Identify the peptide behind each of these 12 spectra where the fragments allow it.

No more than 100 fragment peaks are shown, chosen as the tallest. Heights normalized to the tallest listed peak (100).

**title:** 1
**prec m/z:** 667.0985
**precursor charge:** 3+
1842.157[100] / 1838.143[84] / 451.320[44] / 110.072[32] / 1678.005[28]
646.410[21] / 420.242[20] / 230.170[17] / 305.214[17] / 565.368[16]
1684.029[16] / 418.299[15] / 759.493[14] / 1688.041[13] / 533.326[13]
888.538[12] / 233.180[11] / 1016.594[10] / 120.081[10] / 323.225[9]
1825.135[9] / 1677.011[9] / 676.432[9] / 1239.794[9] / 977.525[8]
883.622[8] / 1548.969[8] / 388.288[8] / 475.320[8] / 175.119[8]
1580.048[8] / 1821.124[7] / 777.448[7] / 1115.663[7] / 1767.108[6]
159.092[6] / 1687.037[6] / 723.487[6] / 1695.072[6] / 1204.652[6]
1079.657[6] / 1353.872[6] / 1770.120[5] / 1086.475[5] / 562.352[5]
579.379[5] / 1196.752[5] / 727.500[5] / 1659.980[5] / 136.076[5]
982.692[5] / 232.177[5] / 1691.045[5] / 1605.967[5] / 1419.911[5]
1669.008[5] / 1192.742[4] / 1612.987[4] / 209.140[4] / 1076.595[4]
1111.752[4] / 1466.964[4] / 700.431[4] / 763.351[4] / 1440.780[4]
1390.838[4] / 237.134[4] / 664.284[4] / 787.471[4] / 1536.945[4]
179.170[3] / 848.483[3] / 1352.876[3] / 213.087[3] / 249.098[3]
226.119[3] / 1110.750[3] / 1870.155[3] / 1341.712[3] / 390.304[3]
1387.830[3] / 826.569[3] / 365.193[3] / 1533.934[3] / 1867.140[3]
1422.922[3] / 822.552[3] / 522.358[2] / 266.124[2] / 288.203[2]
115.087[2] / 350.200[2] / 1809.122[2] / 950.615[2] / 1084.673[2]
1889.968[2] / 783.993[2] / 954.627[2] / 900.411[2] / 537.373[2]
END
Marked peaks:
451.320  y1
883.622  y2
982.692  y3
1110.750  y4
1239.794  y5
1352.876  y6
420.242  b1
533.326  b2
646.410  b3
759.493  b4
888.538  b5
1016.594  b6
1115.663  b7
305.214  intact tag
1111.752  y4 M+1
1353.872  y6 M+1
Proposed sequence: (+304.21)-DLLLEQVK(+304.21)K(+304.21) via the M+1 peak
Confidence: probable, 90%
Modifications: a TMTpro tag on the N-terminus, a TMTpro tag on K8 and a TMTpro tag on K9

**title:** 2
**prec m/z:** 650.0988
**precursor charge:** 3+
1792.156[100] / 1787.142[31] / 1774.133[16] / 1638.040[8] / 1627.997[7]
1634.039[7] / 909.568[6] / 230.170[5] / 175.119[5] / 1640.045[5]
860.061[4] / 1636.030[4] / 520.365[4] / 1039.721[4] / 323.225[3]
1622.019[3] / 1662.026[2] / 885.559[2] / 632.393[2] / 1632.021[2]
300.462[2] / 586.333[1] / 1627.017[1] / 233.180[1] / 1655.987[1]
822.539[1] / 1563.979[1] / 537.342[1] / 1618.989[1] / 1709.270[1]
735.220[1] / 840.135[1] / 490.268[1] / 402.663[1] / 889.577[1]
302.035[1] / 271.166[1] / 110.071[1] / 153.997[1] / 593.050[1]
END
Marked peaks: none
Proposed sequence: not identified

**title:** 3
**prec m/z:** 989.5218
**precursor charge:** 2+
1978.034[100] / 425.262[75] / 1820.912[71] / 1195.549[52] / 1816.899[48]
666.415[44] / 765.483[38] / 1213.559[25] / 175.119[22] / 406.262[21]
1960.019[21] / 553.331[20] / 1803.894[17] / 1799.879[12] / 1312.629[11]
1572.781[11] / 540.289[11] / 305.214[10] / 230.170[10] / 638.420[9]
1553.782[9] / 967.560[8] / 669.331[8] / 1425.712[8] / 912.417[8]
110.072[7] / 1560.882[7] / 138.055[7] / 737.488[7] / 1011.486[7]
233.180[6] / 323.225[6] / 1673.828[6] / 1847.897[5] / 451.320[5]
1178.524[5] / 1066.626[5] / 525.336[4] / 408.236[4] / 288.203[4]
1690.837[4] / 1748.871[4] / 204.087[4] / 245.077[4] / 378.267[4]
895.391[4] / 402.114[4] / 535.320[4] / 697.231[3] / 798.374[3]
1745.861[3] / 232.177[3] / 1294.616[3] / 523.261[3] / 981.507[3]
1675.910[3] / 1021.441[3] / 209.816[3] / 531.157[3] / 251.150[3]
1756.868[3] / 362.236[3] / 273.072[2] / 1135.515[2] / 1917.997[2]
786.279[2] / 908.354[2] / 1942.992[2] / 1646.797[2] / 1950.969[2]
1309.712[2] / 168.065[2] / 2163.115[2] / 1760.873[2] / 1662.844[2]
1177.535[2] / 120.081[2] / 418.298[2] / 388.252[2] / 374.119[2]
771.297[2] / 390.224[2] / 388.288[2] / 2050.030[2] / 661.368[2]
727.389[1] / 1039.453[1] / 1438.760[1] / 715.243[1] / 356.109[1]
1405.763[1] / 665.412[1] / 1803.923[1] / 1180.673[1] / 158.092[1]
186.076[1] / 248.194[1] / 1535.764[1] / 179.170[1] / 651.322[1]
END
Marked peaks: none
Proposed sequence: no peptide assigned

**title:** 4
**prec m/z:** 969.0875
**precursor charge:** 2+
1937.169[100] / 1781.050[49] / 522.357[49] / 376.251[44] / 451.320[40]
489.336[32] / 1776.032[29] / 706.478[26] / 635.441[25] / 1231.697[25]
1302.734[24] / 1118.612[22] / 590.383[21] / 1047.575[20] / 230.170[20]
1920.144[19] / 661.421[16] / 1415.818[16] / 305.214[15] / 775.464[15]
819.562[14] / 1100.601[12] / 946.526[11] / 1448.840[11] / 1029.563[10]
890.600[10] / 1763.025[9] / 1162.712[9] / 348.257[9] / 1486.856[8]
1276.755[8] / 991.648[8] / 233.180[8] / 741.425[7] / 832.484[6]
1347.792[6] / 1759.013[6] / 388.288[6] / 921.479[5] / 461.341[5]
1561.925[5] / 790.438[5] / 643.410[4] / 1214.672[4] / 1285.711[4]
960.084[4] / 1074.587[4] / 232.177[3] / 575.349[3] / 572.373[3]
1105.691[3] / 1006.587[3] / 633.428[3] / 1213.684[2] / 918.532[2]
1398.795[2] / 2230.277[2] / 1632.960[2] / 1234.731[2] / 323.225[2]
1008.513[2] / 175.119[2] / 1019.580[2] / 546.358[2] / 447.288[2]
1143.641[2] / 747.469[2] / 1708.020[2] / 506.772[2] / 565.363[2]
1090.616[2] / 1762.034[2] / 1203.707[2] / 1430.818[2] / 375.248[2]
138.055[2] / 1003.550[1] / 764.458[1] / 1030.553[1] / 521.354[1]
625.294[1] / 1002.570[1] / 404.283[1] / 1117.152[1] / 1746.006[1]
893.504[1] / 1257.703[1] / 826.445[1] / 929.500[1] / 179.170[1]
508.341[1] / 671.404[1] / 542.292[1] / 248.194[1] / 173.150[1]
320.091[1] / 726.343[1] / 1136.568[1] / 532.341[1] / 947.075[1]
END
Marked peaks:
451.320  y1
1347.792  y9
1448.840  y10
1561.925  y11
376.251  b1
489.336  b2
590.383  b3
1486.856  b11
661.421  y3-17
1430.818  y10-18
572.373  b3-18
348.257  a1
461.341  a2
960.084  p-18^2+
1937.169  p
305.214  intact tag
Proposed sequence: (+304.21)-ALTGLDDLRQVK(+304.21)
Confidence: possible, 40%

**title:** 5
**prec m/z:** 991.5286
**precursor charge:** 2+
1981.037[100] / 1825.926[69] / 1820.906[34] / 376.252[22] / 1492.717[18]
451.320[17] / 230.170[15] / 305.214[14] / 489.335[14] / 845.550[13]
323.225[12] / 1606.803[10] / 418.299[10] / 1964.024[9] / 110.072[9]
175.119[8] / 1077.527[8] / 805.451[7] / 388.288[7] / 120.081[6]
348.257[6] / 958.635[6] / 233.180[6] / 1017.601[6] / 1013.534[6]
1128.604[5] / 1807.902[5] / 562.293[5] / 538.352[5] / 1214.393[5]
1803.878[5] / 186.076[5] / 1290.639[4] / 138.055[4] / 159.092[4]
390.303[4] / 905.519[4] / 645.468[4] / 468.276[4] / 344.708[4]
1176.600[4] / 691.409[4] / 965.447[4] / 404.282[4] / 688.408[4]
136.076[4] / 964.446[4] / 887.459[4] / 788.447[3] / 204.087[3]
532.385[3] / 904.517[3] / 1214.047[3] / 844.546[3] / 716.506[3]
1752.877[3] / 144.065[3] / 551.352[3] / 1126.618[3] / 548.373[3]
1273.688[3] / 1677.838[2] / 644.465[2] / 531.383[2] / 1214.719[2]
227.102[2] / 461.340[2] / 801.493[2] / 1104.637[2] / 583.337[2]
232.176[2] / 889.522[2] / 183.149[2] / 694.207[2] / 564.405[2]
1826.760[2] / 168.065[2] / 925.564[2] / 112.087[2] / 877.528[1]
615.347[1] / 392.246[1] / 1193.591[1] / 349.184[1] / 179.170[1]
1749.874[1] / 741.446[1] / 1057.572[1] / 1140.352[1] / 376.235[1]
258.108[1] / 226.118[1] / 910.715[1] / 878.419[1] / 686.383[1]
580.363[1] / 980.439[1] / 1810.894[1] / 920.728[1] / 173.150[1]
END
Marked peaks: none
Proposed sequence: not identified

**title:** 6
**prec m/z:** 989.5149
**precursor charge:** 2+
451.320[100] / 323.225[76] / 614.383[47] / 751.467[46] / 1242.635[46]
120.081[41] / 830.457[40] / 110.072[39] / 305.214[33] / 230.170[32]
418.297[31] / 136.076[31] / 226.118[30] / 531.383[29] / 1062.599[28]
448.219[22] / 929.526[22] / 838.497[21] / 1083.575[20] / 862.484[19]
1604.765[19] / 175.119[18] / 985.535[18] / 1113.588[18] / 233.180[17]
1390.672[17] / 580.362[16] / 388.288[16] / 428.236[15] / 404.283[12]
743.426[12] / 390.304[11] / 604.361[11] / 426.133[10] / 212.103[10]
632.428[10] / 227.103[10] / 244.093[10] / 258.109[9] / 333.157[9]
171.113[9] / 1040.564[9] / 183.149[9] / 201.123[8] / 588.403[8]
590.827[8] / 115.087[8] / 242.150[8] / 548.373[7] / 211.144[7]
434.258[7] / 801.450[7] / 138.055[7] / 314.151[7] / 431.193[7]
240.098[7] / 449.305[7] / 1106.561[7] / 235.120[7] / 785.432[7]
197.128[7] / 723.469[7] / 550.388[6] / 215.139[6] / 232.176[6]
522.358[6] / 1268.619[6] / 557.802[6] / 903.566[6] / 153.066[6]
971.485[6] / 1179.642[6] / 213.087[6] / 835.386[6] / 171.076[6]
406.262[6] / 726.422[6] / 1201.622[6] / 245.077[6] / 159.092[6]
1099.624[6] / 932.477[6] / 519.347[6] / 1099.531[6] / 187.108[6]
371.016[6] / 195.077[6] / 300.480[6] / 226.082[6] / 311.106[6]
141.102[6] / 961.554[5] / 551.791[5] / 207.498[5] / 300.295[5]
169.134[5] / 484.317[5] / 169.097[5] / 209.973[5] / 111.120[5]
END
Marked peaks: none
Proposed sequence: unidentified

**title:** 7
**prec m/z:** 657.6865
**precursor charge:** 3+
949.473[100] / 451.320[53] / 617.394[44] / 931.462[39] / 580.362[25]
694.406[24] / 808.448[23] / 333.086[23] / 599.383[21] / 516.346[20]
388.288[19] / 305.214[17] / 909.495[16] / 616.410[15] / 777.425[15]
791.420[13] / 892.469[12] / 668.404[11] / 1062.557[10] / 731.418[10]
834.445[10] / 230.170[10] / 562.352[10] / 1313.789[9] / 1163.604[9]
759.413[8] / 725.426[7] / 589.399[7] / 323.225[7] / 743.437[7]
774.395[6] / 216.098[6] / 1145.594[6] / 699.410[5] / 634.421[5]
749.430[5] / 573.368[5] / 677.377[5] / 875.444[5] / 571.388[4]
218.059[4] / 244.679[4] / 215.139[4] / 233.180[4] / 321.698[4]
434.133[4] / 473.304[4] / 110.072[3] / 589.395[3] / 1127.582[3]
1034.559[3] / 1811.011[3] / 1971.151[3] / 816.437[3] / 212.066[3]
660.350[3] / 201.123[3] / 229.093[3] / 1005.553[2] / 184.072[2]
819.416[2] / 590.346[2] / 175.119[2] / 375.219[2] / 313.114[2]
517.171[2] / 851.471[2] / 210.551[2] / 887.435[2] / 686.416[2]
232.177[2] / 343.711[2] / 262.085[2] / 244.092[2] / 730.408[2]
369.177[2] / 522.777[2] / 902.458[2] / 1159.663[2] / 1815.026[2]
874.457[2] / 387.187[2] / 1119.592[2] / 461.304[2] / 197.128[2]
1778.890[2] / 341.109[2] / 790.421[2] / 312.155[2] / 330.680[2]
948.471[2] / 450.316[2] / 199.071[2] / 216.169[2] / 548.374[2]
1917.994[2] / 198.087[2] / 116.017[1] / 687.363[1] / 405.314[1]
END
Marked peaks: none
Proposed sequence: unidentified

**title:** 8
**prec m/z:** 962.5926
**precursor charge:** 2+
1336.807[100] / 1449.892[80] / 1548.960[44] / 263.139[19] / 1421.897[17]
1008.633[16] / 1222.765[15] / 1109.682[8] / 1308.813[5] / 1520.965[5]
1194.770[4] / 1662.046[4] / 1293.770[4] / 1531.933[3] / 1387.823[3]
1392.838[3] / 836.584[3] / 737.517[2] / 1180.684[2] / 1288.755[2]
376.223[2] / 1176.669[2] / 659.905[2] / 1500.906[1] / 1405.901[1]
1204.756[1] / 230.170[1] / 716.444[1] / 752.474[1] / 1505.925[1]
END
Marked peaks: none
Proposed sequence: unidentified

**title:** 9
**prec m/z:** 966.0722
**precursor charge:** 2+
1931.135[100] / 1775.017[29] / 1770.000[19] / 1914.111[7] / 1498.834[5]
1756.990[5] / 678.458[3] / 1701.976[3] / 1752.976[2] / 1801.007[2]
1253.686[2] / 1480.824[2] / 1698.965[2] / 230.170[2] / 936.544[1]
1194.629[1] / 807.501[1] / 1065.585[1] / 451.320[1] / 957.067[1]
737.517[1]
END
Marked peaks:
451.320  y1
678.458  y3
807.501  y4
936.544  y5
1065.585  y6
1194.629  y7
737.517  b1
1253.686  b5
1480.824  b7
957.067  p-18^2+
1931.135  p
Proposed sequence: (+304.21)-K(+304.21)EEEEARK(+304.21)
Confidence: probable, 90%
Modifications: a TMTpro tag on the N-terminus, a TMTpro tag on K1 and a TMTpro tag on K8
Organism: Python bivittatus

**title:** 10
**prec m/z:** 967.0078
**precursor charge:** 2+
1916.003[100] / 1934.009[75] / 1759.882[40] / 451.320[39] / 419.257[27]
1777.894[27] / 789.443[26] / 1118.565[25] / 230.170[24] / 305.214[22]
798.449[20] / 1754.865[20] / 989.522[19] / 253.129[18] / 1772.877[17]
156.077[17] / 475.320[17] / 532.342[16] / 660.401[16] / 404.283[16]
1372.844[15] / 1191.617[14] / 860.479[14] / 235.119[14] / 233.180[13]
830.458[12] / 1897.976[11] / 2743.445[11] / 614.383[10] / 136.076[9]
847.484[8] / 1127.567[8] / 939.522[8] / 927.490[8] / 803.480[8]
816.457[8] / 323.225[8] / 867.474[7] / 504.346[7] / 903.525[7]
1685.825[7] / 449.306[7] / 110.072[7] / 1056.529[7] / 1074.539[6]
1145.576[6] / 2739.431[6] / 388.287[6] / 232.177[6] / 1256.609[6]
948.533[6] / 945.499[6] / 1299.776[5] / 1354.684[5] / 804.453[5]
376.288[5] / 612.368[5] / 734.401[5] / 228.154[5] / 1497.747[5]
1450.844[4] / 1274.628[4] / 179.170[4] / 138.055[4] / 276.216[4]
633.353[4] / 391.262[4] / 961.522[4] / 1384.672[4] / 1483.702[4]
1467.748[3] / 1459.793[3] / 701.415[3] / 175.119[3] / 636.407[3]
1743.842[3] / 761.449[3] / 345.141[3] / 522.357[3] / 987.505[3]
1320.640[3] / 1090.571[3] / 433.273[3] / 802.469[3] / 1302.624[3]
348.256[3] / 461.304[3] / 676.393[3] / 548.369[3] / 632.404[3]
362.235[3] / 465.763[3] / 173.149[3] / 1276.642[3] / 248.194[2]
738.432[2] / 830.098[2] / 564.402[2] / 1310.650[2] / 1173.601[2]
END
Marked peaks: none
Proposed sequence: none found

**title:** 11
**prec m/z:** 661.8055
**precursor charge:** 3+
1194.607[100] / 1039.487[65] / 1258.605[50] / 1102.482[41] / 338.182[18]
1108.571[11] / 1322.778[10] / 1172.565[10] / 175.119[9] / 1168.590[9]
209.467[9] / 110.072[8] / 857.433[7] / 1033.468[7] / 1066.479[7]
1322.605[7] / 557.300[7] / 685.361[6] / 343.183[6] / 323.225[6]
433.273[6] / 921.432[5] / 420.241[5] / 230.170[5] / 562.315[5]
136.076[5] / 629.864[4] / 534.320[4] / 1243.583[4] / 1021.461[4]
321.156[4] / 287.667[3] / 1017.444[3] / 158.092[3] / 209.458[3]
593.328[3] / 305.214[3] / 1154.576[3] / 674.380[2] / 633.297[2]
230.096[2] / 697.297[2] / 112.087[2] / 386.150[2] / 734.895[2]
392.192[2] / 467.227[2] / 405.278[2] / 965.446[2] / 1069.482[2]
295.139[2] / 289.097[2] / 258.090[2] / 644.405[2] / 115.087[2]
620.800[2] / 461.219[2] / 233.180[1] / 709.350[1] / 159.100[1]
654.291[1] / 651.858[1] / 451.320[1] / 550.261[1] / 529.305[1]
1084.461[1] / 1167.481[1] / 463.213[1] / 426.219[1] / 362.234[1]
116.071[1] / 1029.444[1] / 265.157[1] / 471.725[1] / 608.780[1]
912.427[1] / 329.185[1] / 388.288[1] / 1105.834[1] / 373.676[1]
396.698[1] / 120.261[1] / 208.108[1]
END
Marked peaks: none
Proposed sequence: no confident match

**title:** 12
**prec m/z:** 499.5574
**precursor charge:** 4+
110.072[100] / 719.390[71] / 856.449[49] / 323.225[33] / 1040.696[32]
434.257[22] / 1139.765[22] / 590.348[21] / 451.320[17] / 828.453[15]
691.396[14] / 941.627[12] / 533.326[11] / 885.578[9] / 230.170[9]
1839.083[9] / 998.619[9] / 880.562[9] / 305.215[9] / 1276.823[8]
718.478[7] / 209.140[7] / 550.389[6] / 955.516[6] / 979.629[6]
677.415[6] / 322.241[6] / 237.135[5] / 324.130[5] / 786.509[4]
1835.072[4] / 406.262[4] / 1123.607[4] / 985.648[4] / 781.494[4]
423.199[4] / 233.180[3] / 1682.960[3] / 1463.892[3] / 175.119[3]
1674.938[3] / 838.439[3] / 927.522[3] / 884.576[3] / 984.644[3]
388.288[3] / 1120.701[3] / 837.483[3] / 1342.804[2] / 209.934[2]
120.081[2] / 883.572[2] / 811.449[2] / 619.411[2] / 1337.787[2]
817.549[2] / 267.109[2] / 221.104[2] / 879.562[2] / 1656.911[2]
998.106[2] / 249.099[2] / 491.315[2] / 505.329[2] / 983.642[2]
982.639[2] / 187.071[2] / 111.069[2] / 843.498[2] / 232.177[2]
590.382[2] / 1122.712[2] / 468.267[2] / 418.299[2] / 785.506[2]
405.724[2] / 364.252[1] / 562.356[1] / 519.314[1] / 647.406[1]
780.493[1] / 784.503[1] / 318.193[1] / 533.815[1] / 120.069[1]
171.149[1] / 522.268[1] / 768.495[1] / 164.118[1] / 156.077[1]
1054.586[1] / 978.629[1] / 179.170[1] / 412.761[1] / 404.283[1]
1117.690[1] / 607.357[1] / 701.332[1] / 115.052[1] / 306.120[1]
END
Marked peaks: none
Proposed sequence: none found

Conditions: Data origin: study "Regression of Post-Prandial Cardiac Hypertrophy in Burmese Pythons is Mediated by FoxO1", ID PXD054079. Taxonomy: Python bivittatus. Digestion was done with trypsin. These spectra were measured on Q Exactive HF-X. Fragments with a clear isotope pattern were recalculated as singly charged ions.